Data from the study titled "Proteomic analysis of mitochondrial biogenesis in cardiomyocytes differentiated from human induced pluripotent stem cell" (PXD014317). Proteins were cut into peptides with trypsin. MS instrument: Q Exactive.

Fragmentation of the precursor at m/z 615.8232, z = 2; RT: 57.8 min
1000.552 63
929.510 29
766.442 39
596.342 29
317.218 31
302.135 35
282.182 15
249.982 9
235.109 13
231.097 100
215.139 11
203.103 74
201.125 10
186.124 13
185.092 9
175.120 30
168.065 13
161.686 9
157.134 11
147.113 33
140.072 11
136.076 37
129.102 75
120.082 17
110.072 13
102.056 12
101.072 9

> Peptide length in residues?
Residues: 11.

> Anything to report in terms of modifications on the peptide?
Nope.

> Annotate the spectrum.
- 147.113: y(1)
- 596.342: y(5)
- 766.442: y(7)
- 929.510: y(8)
- 1000.552: y(9)
- 231.097: b(2)
- 302.135: b(3)
- 129.102: y(1)-H2O
- 203.103: a(2)
- 235.109: int. AY
- 102.056: E immonium
- 120.082: F immonium
- 136.076: Y immonium

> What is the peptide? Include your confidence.
#1 TEAYAVSSFKK, 99%

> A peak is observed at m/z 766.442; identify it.
Assignment for m/z 766.442: y(7), i.e. the last 7 residues (AVSSFKK), charge 1+.

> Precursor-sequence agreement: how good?
The m/z should be 615.8219 in theory, so the error is +2.1 ppm.